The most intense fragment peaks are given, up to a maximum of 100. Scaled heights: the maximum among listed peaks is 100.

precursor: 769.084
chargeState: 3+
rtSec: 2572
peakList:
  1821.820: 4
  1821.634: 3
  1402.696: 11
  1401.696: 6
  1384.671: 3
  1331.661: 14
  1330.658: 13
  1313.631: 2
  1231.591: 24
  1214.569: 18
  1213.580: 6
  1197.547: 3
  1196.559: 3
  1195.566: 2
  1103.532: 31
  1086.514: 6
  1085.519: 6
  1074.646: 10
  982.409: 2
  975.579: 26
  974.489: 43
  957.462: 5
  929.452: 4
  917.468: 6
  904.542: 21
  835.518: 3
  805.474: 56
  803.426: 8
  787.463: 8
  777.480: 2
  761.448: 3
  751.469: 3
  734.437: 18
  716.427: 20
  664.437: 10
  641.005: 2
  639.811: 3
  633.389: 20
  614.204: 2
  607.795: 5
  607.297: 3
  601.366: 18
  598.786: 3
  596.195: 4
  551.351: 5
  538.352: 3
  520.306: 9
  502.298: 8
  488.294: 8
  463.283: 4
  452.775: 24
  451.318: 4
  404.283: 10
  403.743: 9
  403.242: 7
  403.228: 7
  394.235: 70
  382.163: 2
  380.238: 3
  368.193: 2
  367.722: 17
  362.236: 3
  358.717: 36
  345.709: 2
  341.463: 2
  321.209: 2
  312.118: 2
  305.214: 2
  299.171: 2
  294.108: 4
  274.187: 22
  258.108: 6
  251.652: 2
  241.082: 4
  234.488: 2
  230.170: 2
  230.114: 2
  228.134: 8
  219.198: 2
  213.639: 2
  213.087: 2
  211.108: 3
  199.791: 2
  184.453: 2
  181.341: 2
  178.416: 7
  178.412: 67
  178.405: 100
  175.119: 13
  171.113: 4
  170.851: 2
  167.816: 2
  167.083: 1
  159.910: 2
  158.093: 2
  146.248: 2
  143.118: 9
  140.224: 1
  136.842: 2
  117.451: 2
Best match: [TMTpro]-GTGLTAVAVQEGNSDVVEVR
Assignment confidence: 0.99
Modified residues: a TMTpro tag on the N-terminus | Chemical formula: C91[13C]7H166N26[15N]2O35 | Theoretical neutral mass: 2304.2246 Da | Bonds covered: 18 of 19 | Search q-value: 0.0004 | Protein: Sushi domain-containing protein 2 (SUSD2, Q9UGT4) | Protein positions: 500-519 | Neutral mass: 2304.230 Da | Order taken from the database: S14-D15
Interpreted peaks: 143.118 [internal GL-CO], 158.093 [y1-NH3], 171.113 [internal GL], 175.119 [y1], 228.134 [internal VQ], 230.114 [internal QE-CO], 251.652 [y4++], 258.108 [internal QE], 274.187 [y2], 299.171 [internal AVQ], 305.214 [intact tag], 362.236 [b1], 403.228 [y3], 463.283 [b2], 502.298 [y4], 520.306 [b3], 601.366 [y5], 607.297 [y11-H2O++], 633.389 [b4], 716.427 [b5-H2O], 734.437 [b5], 777.480 [a6], 787.463 [b6-H2O], 803.426 [y7], 805.474 [b6], 904.542 [b7], 917.468 [y8], 957.462 [y9-NH3], 974.489 [y9], 975.579 [b8], 1074.646 [b9], 1085.519 [y10-H2O], 1086.514 [y10-NH3], 1103.532 [y10], 1213.580 [y11-H2O], 1214.569 [y11-NH3], 1231.591 [y11], 1313.631 [y12-NH3], 1330.658 [y12], 1331.661 [y12 isotope], 1384.671 [y13-NH3], 1401.696 [y13]

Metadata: The sample is from Homo sapiens. The sample: strain: HCT116; material: cell lysate; extract: soluble fraction after 48-58 °C heat gradient; multiplexed treatments: water control, O-acetyl-ADP-ribose, ADP-ribose, nicotinamide, NAD, AMP (1 mM each). The protease here was trypsin. Instrument: Orbitrap Fusion Lumos; fragmentation: HCD.